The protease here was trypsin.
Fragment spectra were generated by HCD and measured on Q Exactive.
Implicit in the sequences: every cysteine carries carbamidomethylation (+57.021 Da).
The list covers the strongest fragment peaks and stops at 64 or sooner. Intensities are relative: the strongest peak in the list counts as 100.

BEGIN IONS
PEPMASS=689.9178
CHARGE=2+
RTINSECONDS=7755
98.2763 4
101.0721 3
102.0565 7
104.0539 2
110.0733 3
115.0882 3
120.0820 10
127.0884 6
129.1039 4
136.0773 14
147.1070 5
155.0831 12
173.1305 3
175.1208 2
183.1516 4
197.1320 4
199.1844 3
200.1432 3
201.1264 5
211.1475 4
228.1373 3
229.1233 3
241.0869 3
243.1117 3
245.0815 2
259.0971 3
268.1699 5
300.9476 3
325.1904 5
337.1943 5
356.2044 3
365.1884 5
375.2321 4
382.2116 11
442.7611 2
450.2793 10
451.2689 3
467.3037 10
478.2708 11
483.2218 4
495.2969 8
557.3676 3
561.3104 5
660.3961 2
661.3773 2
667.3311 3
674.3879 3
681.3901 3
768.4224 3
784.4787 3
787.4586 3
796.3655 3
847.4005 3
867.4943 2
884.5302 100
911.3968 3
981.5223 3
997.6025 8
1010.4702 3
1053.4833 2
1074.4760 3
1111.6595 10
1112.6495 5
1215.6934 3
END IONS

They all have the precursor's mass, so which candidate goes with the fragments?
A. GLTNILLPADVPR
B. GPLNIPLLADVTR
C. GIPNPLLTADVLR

Best fit: B
Ion types: b and y; matched: 1 for A, 12 for B and 7 for C.

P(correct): 0.99
What each peak is: {"y(1)": 175.1208, "y(3)": 375.2321, "y(5)": 561.3104, "y(6)": 674.3879, "y(7)": 787.4586, "y(8)": 884.5302, "y(8)++": 442.7611, "y(9)": 997.6025, "y(10)": 1111.6595, "b(2)": 155.0831, "b(3)": 268.1699, "b(4)": 382.2116, "b(5)": 495.2969, "y(8)-NH3": 867.4943, "b(4)-NH3": 365.1884, "b(5)-NH3": 478.2708, "a(2)": 127.0884, "a(5)": 467.3037, "precursor-NH3++": 681.3901, "int(VT-CO)": 173.1305, "int(PL-CO)": 183.1516, "int(LN-CO)": 200.1432, "int(VT)": 201.1264, "int(PL)": 211.1475, "int(LN)": 228.1373, "int(PLN)": 325.1904}